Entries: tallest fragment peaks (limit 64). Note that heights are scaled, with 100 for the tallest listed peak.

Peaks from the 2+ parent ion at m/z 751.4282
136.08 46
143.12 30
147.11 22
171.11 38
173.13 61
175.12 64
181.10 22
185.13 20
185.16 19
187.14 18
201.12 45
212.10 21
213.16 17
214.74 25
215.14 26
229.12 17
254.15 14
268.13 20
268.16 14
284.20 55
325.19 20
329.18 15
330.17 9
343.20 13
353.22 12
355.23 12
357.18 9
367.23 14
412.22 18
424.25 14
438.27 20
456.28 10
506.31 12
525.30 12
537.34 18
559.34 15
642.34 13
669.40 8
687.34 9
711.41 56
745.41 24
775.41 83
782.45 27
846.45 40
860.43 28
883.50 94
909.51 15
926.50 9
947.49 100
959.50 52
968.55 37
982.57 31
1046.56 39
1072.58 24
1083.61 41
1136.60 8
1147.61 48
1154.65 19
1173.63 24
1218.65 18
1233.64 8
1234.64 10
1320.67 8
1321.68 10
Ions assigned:
mz,ion
947.49,y9
883.50,y9-CH4SO
775.41,y7
175.12,y1
711.41,y7-CH4SO
284.20,b3
1147.61,y11
1083.61,y11-CH4SO
846.45,y8
1046.56,y10
171.11,b2
982.57,y10-CH4SO
143.12,a2
782.45,y8-CH4SO
438.27,b5-H2O
1154.65,y12-CH4SO
1218.65,y12
537.34,b6-H2O
355.23,b4
456.28,b5
Candidate: GILATVTAPM(ox)TAALR - firm
Theoretical neutral mass: 1500.8334 Da
Precursor error: +5.6 ppm
Share of listed intensity explained: 50%
Backbone bonds with an ion: 8 of 14
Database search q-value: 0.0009
Measured neutral mass: 1500.842 Da
Residues the ladder does not order: G1-I2, P9-L14

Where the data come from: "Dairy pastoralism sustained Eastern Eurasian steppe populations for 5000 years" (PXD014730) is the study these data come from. Ancient dental calculus from individuals at archaeological sites in the Eastern Eurasian steppe was analysed by shotgun proteomics to detect dietary milk proteins. The aim was to date the onset of ruminant and horse dairying across about 5000 years. Experimental condition: organism: Homo sapiens (ancient); material: dental calculus; extract: demineralized, SP3 protein extraction. Protease: trypsin. Analysis was carried out on Q Exactive.